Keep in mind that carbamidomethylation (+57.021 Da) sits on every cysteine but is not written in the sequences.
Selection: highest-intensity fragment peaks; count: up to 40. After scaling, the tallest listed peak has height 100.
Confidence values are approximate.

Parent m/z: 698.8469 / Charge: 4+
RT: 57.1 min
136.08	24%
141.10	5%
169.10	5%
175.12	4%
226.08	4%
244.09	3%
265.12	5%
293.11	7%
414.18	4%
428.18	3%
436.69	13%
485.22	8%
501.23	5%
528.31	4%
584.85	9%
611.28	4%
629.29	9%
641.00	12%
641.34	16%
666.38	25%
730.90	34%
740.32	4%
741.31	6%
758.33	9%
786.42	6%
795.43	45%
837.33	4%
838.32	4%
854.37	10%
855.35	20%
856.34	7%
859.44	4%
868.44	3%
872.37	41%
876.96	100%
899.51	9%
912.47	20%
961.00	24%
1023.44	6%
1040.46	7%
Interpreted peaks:
876.96,y13++
795.43,y12++
872.37,b8+
730.90,y11++
666.38,y10++
136.08,immonium Y
961.00,y15++
912.47,y14++
855.35,b8-NH3+
641.34,y15+++ M+1
641.00,y15+++
854.37,b8-H2O+
584.85,y9++
758.33,b7+
899.51,y7+
629.29,b6+
1040.46,b10+
293.11,YE internal
786.42,y12-H2O++
741.31,b7-NH3+
1023.44,b10-NH3+
501.23,b5+
169.10,PA internal
265.12,YE-CO internal
141.10,PA-CO internal
175.12,y1+
528.31,y8++
611.28,b6-H2O+
226.08,EN-H2O internal
740.32,b7-H2O+
868.44,y13-NH3++
244.09,EN internal
Match: SPTNTQENPAYEEYIRPLLQSWR
Conf.: 90%
Other contenders: PSTNTQENPAYEEYIRPLLQSWR (prob. 5%)
These differ by one swap of neighbours.
Calculated monoisotopic mass: 2791.3566 Da
Precursor mass error: +0.7 ppm
Share of listed intensity explained: 91%
Bond coverage: 13 of 22
From protein: Peroxisomal acyl-coenzyme A oxidase 2 (ACOX2, Q99424)
Residues: 656-678
Protein's organism: Homo sapiens
Precursor neutral mass: 2791.358 Da

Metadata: Biological source: Homo sapiens. Proteins were digested with trypsin. The experiment used HCD for fragmentation.